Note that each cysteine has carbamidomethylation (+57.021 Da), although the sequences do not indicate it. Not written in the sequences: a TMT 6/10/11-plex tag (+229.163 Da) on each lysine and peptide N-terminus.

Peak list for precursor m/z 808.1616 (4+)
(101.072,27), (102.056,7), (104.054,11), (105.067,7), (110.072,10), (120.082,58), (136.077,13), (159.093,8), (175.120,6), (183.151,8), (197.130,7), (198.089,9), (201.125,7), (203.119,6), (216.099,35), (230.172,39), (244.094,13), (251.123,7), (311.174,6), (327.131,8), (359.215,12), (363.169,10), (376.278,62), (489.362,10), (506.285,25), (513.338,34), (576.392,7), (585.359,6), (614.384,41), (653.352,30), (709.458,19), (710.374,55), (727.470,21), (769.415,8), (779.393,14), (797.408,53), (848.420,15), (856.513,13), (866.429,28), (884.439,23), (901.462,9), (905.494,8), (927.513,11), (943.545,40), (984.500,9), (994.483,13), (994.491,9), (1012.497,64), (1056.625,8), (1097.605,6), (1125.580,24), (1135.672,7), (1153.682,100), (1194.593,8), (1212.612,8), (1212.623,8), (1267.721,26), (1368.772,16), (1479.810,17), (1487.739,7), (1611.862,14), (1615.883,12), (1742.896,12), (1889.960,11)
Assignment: EFFGSSQLSQFMDQTNPLSEITHK (very strong)
PTMs: only the fixed ones; Mass error: +0.2 ppm; Explained intensity: 86%; Backbone bonds with an ion: 22 of 23; Precursor neutral mass: 3228.617 Da; Stretches of unproven order: D13-Q14
Peaks accounted for: 101.072 [imm. Q], 102.056 [imm. E], 104.054 [imm. M], 110.072 [imm. H], 120.082 [imm. F], 198.089 [int. SQ-H2O], 201.125 [int. LS], 216.099 [int. SQ], 230.172 [cleaved tag], 244.094 [int. DQ], 359.215 [b1], 363.169 [int. SQF], 376.278 [y1], 506.285 [b2], 513.338 [y2], 614.384 [y3], 653.352 [b3], 709.458 [y4-H2O], 710.374 [b4], 727.470 [y4], 769.415 [a5], 779.393 [b5-H2O], 797.408 [b5], 856.513 [y5], 866.429 [b6-H2O], 884.439 [b6], 943.545 [y6], 984.500 [a7], 994.483 [b7-H2O], 1012.497 [b7], 1056.625 [y7], 1125.580 [b8], 1135.672 [y8-H2O], 1153.682 [y8], 1194.593 [b9-H2O], 1212.612 [b9], 1267.721 [y9], 1368.772 [y10], 1479.810 [y11-NH3], 1487.739 [b11], 1611.862 [y12], 1742.896 [y13], 1889.960 [y14]

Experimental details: Source species: Cupriavidus necator H16. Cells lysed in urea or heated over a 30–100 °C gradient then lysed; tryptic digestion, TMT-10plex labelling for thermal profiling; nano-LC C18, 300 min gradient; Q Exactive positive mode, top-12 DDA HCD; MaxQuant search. Experimental condition: strain: H16; material: cells. The digestion used trypsin. Note that the instrument was Q Exactive. The software merged each recognised isotope cluster into one peak at charge 1.